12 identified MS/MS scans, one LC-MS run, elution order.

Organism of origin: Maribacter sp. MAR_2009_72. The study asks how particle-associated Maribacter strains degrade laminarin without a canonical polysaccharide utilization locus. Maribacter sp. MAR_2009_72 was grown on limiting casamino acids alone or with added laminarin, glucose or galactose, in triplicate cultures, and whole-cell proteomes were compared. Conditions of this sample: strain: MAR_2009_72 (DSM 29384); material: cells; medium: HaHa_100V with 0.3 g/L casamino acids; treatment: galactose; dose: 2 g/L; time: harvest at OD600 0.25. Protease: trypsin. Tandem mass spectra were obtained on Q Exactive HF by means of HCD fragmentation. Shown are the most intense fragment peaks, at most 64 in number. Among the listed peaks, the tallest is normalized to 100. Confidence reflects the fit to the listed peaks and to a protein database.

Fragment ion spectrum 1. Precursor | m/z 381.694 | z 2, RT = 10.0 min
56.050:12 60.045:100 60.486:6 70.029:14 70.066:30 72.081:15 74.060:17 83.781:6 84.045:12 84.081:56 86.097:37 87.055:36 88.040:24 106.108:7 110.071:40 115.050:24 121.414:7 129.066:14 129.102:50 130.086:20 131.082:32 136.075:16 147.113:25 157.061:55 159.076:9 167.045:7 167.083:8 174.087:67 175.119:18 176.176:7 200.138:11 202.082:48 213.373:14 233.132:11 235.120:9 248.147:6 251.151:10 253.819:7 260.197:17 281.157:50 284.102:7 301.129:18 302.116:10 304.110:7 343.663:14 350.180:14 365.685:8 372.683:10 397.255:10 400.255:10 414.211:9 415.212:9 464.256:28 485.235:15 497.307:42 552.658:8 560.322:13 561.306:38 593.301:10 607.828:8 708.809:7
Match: NSPGM[Oxidation]IK, high
From protein: Cytochrome C (CJ263_04265, A0A223V3V4)
Annotated peaks:
S immonium	60.045
P immonium	70.066
K-NH3 immonium	84.081
L/I immonium	86.097
a1	87.055
y1-H2O	129.102
y1-NH3	130.086
y1	147.113
a2	174.087
b2	202.082
y2	260.197
y5^2	281.157
internal PGM[Oxidation]	302.116
y4-CH4SO	400.255
y4	464.256
y5-CH4SO	497.307
y5	561.306

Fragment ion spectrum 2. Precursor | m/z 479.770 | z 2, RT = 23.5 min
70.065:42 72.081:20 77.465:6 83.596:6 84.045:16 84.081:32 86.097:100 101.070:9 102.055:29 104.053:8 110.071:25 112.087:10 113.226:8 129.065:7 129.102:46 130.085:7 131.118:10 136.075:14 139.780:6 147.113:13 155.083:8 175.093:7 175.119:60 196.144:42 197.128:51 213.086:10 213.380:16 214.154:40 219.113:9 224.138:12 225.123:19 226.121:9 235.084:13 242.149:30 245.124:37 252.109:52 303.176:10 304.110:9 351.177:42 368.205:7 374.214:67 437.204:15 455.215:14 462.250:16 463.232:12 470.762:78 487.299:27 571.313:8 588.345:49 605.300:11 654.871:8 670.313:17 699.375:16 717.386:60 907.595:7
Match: QIETIAQR, very high
Annotated peaks:
E-H2O immonium	84.045
L/I immonium	86.097
a1	101.070
E immonium	102.055
R-NH3 immonium	112.087
y1	175.119
a2	214.154
b2-H2O	224.138
b2-NH3	225.123
b2	242.149
y2	303.176
y3	374.214
b4-NH3	455.215
precursor-H2O^2	470.762
y4	487.299
y5-NH3	571.313
y5	588.345
y6-H2O	699.375
y6	717.386

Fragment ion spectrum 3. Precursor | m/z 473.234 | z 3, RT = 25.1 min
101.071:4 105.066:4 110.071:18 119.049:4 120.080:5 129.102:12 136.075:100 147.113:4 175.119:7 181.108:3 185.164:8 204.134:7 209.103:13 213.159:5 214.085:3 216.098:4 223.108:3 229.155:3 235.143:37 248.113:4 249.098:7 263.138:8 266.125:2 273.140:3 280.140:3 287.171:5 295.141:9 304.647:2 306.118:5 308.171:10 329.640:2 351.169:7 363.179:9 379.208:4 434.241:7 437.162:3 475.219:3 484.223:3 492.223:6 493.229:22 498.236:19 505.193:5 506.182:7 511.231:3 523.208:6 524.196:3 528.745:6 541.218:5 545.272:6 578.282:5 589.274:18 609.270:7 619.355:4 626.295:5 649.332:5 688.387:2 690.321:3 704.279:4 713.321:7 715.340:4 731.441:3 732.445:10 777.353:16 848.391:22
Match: YVVAHASTPEGMR, very high
Annotated peaks:
H immonium	110.071
Y immonium	136.075
y1	175.119
internal AH-CO	181.108
internal AH	209.103
a2	235.143
b2	263.138
internal AHA	280.140
y5^2	295.141
internal VAH	308.171
y3	363.179
internal VAHA	379.208
y9-H2O^2	484.223
y4	492.223
y9^2	493.229
y10^2	528.745
y11^2	578.282
y5	589.274
y6	690.321
y7	777.353
y8	848.391
Probably mixed in: QHGMSYSQFM[Oxidation]GK/3 at m/z 472.87, with y1 147.113, y2 204.134, b2 266.125, y3 351.169, y4 498.236, b5 541.218, y5 626.295, b6 704.279

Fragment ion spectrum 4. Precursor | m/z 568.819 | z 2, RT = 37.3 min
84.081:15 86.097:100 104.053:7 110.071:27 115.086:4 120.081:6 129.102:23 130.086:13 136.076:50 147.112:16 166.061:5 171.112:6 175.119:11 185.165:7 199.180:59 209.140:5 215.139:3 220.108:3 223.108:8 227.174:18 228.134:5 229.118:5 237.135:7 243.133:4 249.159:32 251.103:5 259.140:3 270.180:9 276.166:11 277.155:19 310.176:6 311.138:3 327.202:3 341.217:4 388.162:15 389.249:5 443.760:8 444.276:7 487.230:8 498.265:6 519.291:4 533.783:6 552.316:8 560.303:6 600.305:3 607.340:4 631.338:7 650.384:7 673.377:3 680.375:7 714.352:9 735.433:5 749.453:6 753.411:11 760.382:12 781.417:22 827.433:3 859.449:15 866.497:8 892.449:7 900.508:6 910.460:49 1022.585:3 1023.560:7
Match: IIETQYITR, very high
Annotated peaks:
L/I immonium	86.097
Y immonium	136.076
y1	175.119
a2	199.180
internal IT	215.139
b2	227.174
internal IE	243.133
internal YI-CO	249.159
y2-NH3	259.140
y2	276.166
internal YI	277.155
y3	389.249
y4	552.316
precursor-NH3^2	560.303
y5	680.375
y6	781.417
y7-H2O	892.449
y7	910.460
y8	1023.560

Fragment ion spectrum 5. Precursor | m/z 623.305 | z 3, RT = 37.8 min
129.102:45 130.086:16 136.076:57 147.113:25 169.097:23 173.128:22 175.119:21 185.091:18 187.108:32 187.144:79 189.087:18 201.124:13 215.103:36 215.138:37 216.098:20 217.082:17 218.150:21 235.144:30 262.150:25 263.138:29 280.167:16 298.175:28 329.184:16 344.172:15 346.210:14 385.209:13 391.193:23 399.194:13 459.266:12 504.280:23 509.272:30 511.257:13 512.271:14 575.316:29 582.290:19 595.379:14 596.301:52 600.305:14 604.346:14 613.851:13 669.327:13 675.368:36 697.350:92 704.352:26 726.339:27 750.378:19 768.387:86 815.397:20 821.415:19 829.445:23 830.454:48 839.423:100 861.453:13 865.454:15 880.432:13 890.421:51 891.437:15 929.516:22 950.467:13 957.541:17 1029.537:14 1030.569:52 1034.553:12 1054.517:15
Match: VDPSLSGSASQAATSYQAK, very high
Annotated peaks:
y1-H2O	129.102
y1-NH3	130.086
Y immonium	136.076
y1	147.113
a2	187.108
y2-NH3	201.124
b2	215.103
internal GSA	216.098
y2	218.150
internal PSL-H2O	280.167
internal PSL	298.175
y3-NH3	329.184
y3	346.210
internal PSLS	385.209
y4	509.272
b5	512.271
y5	596.301
y6	697.350
y7-H2O	750.378
y7	768.387
y8-H2O	821.415
y8	839.423
y9-NH3	950.467
y10	1054.517

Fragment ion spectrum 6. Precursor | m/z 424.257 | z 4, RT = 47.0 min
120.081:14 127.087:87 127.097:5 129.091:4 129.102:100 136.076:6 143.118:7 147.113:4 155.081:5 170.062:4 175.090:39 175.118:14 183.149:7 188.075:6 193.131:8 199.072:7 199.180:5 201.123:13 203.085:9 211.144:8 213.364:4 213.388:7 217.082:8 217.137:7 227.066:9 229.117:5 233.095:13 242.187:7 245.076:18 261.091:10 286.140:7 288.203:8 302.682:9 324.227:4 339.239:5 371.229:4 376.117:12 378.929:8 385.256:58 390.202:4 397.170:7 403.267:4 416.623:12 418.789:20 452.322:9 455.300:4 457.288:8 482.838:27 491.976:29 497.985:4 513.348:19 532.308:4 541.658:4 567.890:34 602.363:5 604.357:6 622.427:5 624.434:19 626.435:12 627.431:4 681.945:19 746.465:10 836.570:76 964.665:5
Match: AMEDIGIKPIIKPIR, very high
From protein: Peptidase T (pepT, A0ABY0UM19)
Annotated peaks:
a2	175.090
y1	175.118
internal PI-CO	183.149
y3^2	193.131
internal DI-CO	201.123
b2	203.085
internal PI	211.144
internal ED-CO	217.082
internal ED-H2O	227.066
internal DI	229.117
internal ME-CO	233.095
internal IK	242.187
internal ED	245.076
internal ME	261.091
internal DIG	286.140
y2	288.203
internal PII	324.227
internal IKP	339.239
internal MED	376.117
y10^3	378.929
y3	385.256
y11^3	416.623
y7^2	418.789
internal IKPI	452.322
y8^2	482.838
y13^3	497.985
y4	513.348
y14^3	541.658
y10^2	567.890
y11^2	624.434
y5	626.435
y12^2	681.945
y13^2	746.465
y7	836.570
y8	964.665

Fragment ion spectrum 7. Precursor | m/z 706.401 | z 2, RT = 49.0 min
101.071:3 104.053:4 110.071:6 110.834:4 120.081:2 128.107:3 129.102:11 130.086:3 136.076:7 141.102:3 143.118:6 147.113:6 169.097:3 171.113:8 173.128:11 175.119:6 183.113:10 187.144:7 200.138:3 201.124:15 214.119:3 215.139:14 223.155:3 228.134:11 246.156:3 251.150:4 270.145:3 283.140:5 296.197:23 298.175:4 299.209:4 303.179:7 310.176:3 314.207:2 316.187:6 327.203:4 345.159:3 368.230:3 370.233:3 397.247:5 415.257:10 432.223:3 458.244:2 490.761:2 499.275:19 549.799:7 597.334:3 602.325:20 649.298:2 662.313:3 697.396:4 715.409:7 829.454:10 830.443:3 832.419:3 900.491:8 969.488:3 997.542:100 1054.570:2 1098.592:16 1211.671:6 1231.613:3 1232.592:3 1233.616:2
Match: VTLTPANIGIEGAR, very high
Annotated peaks:
internal PA-CO	141.102
internal IG-CO	143.118
internal PA	169.097
internal IG	171.113
a2	173.128
y1	175.119
b2-H2O	183.113
internal TL-CO	187.144
internal NI-CO	200.138
b2	201.124
internal TL	215.139
internal NI	228.134
y2	246.156
internal TPA	270.145
internal PAN	283.140
b3-H2O	296.197
internal TLT-H2O	298.175
y3	303.179
b3	314.207
internal TLT	316.187
b4-H2O	397.247
b4	415.257
y4	432.223
y10-NH3^2	490.761
y10^2	499.275
y11^2	549.799
y12-H2O^2	597.334
y6	602.325
y7	715.409
y8	829.454
y9	900.491
y10	997.542
y11	1098.592
y12	1211.671

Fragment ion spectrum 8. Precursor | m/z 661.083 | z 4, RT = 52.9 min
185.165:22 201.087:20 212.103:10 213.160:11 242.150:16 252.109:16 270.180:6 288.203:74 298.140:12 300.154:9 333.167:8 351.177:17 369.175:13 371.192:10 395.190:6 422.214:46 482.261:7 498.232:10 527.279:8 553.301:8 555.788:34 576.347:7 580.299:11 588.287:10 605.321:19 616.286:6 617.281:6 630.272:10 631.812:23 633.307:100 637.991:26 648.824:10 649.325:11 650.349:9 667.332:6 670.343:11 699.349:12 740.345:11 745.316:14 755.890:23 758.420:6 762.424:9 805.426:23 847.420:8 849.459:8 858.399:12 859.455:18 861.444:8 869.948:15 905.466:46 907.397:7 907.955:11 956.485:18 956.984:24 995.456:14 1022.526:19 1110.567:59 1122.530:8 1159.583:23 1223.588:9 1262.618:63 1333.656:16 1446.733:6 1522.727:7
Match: HNVAPNPPPAEALAPGLHIDEYYR, very high
Annotated peaks:
internal AE	201.087
internal PN	212.103
b2	252.109
internal PAE	298.140
b3-H2O	333.167
b3	351.177
internal PAEA	369.175
internal PPAE	395.190
b4	422.214
internal PAEAL	482.261
y7^2	498.232
internal PAEALA	553.301
b6-NH3	616.286
y10^2	631.812
b6	633.307
y17^3	637.991
y11^2	667.332
y18^3	670.343
y5	745.316
y6	858.399
y16^2	907.955
y17^2	956.485
y17^2 isotope	956.984
y7	995.456
y20^2	1110.567
y10	1262.618
y11	1333.656
y12	1446.733
Probably mixed in: GIAEVITHHYTQNIDLR/3 at m/z 660.68, with b3 242.150, y2 288.203, b4 371.192, y6 758.420, y8 1022.526, y9 1159.583

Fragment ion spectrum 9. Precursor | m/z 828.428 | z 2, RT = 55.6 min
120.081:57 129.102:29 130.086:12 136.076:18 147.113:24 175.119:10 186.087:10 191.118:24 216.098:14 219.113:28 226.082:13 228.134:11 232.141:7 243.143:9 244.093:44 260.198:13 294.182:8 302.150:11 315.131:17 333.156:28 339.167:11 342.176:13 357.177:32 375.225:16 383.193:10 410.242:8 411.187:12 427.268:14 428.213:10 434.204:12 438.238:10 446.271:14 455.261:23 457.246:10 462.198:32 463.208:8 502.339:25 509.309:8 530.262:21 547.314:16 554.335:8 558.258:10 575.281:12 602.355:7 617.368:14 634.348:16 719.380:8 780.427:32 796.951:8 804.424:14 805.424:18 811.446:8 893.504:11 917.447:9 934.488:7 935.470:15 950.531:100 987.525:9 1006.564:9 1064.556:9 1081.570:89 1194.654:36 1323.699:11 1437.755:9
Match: FANELMGLYDNKLK, very high
Annotated peaks:
F immonium	120.081
y1-H2O	129.102
y1-NH3	130.086
Y immonium	136.076
y1	147.113
internal AN	186.087
a2	191.118
internal NE-CO	216.098
b2	219.113
internal NE-H2O	226.082
internal NK	243.143
internal NE	244.093
y2	260.198
internal ANE	315.131
b3	333.156
internal NEL-H2O	339.167
internal NEL	357.177
internal ANEL	428.213
a4	434.204
b4	462.198
y4	502.339
b5-NH3	558.258
b5	575.281
y5	617.368
y12^2	719.380
y6	780.427
y7	893.504
y8	950.531
y9-NH3	1064.556
y9	1081.570
y10	1194.654
y11	1323.699
y12	1437.755

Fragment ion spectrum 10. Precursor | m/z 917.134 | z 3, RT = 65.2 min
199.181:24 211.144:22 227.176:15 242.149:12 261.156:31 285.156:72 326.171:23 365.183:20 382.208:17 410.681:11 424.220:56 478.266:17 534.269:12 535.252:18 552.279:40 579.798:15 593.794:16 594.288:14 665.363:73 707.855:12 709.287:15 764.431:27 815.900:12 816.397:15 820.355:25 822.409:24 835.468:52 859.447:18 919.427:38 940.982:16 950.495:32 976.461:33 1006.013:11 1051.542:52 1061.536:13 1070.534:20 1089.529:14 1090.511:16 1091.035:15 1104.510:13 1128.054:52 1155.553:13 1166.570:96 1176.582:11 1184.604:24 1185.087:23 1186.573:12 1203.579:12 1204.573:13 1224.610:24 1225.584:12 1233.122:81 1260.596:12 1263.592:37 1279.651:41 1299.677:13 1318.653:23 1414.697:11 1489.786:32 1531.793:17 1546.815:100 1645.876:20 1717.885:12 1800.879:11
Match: IGNPLDENNHVGPLIDTDAVLQYNK, very high
Annotated peaks:
internal LI-CO	199.181
internal PL	211.144
internal LI	227.176
internal LQ	242.149
y2	261.156
b3	285.156
internal PLD	326.171
b4-NH3	365.183
b4	382.208
y3	424.220
b5-NH3	478.266
y4-H2O	534.269
y4-NH3	535.252
y4	552.279
y5	665.363
y6	764.431
y7	835.468
y8	950.495
y18^2	1006.013
y9	1051.542
y19-H2O^2	1061.536
y19^2	1070.534
b21-NH3^2	1091.035
b10	1104.510
y20^2	1128.054
y10	1166.570
y21^2	1184.604
b11	1203.579
b11 isotope	1204.573
y22-NH3^2	1224.610
y22^2	1233.122
b12	1260.596
y11	1279.651
y24^2	1318.653
y13	1489.786
y14	1546.815
y15	1645.876

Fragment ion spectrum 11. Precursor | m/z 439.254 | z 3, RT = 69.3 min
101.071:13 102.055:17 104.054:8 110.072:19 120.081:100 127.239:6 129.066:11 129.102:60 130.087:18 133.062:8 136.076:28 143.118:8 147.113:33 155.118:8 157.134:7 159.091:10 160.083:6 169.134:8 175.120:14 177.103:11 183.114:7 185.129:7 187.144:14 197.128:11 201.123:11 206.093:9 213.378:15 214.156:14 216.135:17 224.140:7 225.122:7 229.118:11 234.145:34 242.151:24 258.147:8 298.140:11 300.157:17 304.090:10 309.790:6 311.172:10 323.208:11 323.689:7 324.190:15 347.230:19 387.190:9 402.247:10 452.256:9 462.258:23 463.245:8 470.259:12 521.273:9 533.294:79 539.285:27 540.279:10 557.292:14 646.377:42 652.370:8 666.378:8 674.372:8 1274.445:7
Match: QIVESIIADISK, very high
Annotated peaks:
a1	101.071
E immonium	102.055
y1-H2O	129.102
y1-NH3	130.087
y1	147.113
internal IA-CO	157.134
internal SI-H2O	183.114
internal IA	185.129
internal SI	201.123
a2	214.156
y2-H2O	216.135
b2-H2O	224.140
b2-NH3	225.122
internal VE	229.118
y2	234.145
b2	242.151
y5-H2O^2	258.147
internal IAD	300.157
b3-H2O	323.208
y6^2	323.689
b3-NH3	324.190
y3	347.230
internal ADIS	387.190
y4	462.258
b4	470.259
y5	533.294
b5-H2O	539.285
b5	557.292
y6	646.377
b6-H2O	652.370

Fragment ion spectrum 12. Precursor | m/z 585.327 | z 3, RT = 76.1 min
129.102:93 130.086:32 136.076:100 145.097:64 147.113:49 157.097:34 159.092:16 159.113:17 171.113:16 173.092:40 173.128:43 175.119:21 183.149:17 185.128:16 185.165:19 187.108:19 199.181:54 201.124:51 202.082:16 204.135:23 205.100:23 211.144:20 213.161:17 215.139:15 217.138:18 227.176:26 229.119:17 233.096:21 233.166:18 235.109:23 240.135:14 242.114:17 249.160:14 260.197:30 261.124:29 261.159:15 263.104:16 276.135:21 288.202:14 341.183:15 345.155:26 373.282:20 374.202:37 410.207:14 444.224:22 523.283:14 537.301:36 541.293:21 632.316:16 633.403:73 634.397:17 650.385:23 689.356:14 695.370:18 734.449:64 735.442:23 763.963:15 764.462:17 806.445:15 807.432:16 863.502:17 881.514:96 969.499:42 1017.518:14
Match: TASVSISNIFTPYLLK, high
Annotated peaks:
y1-H2O	129.102
y1-NH3	130.086
Y immonium	136.076
a2	145.097
y1	147.113
b2	173.092
b3-H2O	242.114
y2	260.197
b4-H2O	341.183
y3	373.282
b6-H2O	541.293
y5	633.403
y6	734.449
y7-H2O	863.502
y7	881.514